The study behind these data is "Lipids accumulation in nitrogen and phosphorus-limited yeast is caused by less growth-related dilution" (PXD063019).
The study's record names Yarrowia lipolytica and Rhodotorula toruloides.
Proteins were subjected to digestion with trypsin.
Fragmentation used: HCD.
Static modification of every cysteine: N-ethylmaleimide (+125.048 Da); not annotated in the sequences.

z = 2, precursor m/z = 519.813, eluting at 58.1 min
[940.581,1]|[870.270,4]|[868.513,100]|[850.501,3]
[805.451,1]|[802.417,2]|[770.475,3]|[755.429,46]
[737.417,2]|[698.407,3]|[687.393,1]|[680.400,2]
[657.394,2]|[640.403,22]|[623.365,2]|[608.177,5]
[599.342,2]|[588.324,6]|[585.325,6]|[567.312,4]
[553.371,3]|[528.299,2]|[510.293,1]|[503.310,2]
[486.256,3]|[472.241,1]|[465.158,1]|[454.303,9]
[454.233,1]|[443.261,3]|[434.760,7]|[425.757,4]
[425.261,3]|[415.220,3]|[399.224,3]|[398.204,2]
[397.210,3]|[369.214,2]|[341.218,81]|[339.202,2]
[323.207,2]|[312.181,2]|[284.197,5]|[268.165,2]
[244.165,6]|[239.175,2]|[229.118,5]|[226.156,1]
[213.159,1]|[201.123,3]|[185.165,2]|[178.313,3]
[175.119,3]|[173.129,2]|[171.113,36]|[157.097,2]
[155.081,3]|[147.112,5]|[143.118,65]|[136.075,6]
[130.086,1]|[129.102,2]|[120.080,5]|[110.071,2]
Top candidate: AVLDSVLPPK, secure, 99%
Modified residues: none | Formula: C48H83N11O14 | Calculated monoisotopic mass: 1037.6121 Da | Intensity explained: 84% | Bonds covered: 8 of 9 | Source protein: Voltage gated chloride channel domain-containing protein (FGENESH: predicted gene_8.508, A0A0K3CJH0) | Protein positions: 144-153 | Protein's organism: Rhodotorula toruloides | Residues the ladder does not order: A1-V2
Peaks accounted for: 129.102 -> y(1)-H2O, 130.086 -> y(1)-NH3, 143.118 -> a(2), 147.112 -> y(1), 171.113 -> b(2), 185.165 -> int VL-CO, 201.123 -> int LD-CO, 213.159 -> int VL, 226.156 -> y(2)-H2O, 229.118 -> int LD, 244.165 -> y(2), 284.197 -> b(3), 323.207 -> y(3)-H2O, 341.218 -> y(3), 369.214 -> y(7)-H2O 2+, 399.224 -> b(4), 415.220 -> int VLDS, 425.757 -> y(8)-H2O 2+, 434.760 -> y(8) 2+, 454.303 -> y(4), 486.256 -> b(5), 553.371 -> y(5), 567.312 -> b(6)-H2O, 585.325 -> b(6), 640.403 -> y(6), 680.400 -> b(7)-H2O, 698.407 -> b(7), 737.417 -> y(7)-H2O, 755.429 -> y(7), 850.501 -> y(8)-H2O, 868.513 -> y(8)